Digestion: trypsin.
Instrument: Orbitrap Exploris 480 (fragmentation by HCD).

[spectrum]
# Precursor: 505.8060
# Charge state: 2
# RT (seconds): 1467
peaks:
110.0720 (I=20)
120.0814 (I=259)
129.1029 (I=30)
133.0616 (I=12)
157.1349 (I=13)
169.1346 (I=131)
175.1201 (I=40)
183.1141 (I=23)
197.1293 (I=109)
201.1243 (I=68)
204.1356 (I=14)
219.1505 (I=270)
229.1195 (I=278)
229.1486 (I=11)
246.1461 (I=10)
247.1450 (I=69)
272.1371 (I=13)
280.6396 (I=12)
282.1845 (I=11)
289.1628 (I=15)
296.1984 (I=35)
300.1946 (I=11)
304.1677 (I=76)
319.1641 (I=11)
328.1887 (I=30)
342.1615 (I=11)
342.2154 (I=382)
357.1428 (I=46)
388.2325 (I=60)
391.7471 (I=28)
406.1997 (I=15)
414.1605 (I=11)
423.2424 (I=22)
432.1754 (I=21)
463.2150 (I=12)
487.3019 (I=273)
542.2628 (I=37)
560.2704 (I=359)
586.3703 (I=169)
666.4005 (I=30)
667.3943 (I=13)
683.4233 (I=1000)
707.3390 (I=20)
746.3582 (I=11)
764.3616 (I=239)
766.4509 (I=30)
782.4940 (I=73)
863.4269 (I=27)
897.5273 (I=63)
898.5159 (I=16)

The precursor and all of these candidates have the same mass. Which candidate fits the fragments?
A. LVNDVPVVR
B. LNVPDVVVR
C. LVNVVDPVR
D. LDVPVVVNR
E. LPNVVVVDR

Answer: D (LDVPVVVNR). b and y ions matched to peaks: 2 for A, 2 for B, 2 for C, 12 for D and 2 for E.

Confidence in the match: 99%
Peak annotations: 175.1201 is y1; 289.1628 is y2; 388.2325 is y3; 487.3019 is y4; 586.3703 is y5; 683.4233 is y6; 342.2154 is y6++; 782.4940 is y7; 391.7471 is y7++; 897.5273 is y8; 229.1195 is b2; 328.1887 is b3; 272.1371 is y2-NH3; 666.4005 is y6-NH3; 201.1243 is a2; 300.1946 is a3; 169.1346 is VP-CO internal; 197.1293 is VP internal; 296.1984 is VPV internal